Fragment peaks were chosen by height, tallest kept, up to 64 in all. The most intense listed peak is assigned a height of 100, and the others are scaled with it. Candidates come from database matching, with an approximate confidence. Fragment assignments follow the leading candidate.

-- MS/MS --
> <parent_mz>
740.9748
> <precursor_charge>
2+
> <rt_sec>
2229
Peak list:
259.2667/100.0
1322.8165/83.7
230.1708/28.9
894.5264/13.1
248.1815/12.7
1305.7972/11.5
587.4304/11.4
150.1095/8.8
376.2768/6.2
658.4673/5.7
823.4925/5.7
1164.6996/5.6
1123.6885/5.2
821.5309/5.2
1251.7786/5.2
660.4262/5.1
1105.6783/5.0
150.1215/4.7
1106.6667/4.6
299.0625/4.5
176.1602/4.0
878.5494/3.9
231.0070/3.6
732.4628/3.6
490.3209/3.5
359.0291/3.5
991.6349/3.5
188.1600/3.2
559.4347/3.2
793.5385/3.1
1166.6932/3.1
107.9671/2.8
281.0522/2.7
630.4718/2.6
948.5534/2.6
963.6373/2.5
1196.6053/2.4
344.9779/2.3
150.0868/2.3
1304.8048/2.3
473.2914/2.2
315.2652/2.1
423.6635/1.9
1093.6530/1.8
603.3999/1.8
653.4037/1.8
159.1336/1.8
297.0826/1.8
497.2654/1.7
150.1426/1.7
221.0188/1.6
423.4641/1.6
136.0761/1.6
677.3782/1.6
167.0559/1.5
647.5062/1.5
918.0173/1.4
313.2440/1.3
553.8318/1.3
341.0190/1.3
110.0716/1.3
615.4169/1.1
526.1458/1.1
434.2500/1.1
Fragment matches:
Imm-Y: 136.0761
tag ion: 230.1708
y1: 376.2768
y2-17: 473.2914
y2: 490.3209
a1: 559.4347
b1: 587.4304
y3: 603.3999
a2: 630.4718
b2: 658.4673
y4: 660.4262
precursor-17(2+): 732.4628
a3: 793.5385
b3: 821.5309
y5: 823.4925
b4: 878.5494
y6: 894.5264
a5: 963.6373
b5: 991.6349
b6: 1105.6783
ID: (+229.16)-K(+229.16)AYGLNK(+229.16)
Estimated probability: 99%
Other candidates: none found
Mods: a TMT 6/10/11-plex tag on the N-terminus, a TMT 6/10/11-plex tag on K1 and a TMT 6/10/11-plex tag on K7 | Chemical formula: C60[13C]12H120N13[15N]3O16 | Calculated mass: 1479.9382 Da | Protein: Aspartate-semialdehyde dehydrogenase (asd, Q04797) | Location: 144-150 | Order not fixed by the main ion series: none

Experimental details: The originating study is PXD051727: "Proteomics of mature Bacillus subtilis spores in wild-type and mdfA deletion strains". Sample organism: Bacillus subtilis PY79. The sample: strain: PY79; material: mature spores; extract: high pH reversed-phase peptide fraction; fraction: 7. enzyme=trypsin. Instrument | Orbitrap Fusion.